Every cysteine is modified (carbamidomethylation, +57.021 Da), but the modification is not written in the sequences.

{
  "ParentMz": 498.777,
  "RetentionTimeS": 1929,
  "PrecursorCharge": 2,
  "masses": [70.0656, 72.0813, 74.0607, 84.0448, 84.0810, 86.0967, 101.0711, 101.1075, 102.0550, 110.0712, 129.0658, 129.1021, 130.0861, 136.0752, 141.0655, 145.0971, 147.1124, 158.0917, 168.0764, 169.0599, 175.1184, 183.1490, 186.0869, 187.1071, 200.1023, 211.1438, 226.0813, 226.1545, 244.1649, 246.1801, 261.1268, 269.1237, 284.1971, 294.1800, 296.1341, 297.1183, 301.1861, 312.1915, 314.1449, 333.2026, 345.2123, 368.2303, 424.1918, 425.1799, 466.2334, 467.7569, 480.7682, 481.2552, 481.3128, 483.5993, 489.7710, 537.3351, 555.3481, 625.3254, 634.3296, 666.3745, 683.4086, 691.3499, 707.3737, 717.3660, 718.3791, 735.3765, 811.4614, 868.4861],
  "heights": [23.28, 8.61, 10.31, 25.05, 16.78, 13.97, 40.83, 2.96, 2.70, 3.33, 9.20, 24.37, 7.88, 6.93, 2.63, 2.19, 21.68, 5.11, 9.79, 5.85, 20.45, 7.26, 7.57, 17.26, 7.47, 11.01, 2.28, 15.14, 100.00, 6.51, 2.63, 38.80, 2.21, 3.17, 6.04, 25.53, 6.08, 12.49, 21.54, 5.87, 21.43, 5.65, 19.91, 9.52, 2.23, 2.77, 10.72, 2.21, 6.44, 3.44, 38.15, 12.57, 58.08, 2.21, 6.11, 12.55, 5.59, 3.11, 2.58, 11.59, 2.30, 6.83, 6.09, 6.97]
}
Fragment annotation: Imm-P (70.0656); Imm-T (74.0607); Imm-Q-NH3 (84.0448); Imm-K-NH3 (84.0810); Imm-L/I (86.0967); a1 (101.0711); Imm-K (101.1075); internal GA (129.0658); y1-H2O (129.1021); y1-NH3 (130.0861); y1 (147.1124); a2 (158.0917); b2-H2O (168.0764); b2-NH3 (169.0599); internal PL-CO (183.1490); b2 (186.0869); internal AQ (200.1023); internal PL (211.1438); b3-NH3 (226.0813); y2-H2O (226.1545); y2 (244.1649); internal PLT-H2O (294.1800); b4-H2O (296.1341); b4-NH3 (297.1183); internal PLT (312.1915); b4 (314.1449); y6-H2O++ (333.2026); y3 (345.2123); b5-H2O (424.1918); b5-NH3 (425.1799); parent-H2O++ (489.7710); y5-H2O (537.3351); y5 (555.3481); b7-H2O (634.3296); y6-NH3 (666.3745); y6 (683.4086); b8-H2O (735.3765); y8 (811.4614); y9 (868.4861)
ID: QGGAQPLTPK
Confidence: 99%
Modified residues: none
Taxon: Mus musculus
Precursor neutral mass: 995.539 Da
Residues the ladder does not order: G3-A4, P6-L7

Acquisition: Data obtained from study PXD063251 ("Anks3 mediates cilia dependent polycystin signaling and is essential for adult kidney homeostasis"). The sample originates from Mus musculus. Experimental condition: strain: Pkd1 flox/flox; Pax8rtTA; TetOCre; material: primary kidney cell culture; extract: anti-Anks3 immunoprecipitate, 75 kDa gel band. Cleavage enzyme: trypsin. Instrument | Q Exactive Plus.